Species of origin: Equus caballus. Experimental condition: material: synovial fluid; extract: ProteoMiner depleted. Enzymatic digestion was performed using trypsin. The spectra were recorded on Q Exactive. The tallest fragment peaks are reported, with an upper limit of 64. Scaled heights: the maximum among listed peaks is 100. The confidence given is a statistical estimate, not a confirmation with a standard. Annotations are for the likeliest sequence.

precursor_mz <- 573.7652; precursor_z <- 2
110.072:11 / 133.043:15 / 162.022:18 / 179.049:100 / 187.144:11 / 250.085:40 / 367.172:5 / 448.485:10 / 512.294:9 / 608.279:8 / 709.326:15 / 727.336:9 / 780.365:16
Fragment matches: 110.072: H immonium, 133.043: C(cam) immonium, 179.049: y1, 250.085: y2, 367.172: b4, 608.279: b7-H2O, 709.326: b8-H2O, 727.336: b8
Likeliest peptide: AAHSSTATAVAC[Carbamidomethyl] - probable
Calculated monoisotopic mass: 1145.5135 Da; Precursor error: +2.0 ppm; Share of listed intensity explained: 76%; Protein match: Complement C8 alpha chain (C8A, A0A5F5PQS3); Protein positions: 31-42; Organism: Equus caballus; Specificity: one end was not made by the enzyme; Stretches of unproven order: A1-S4, S5-T8, A9-V10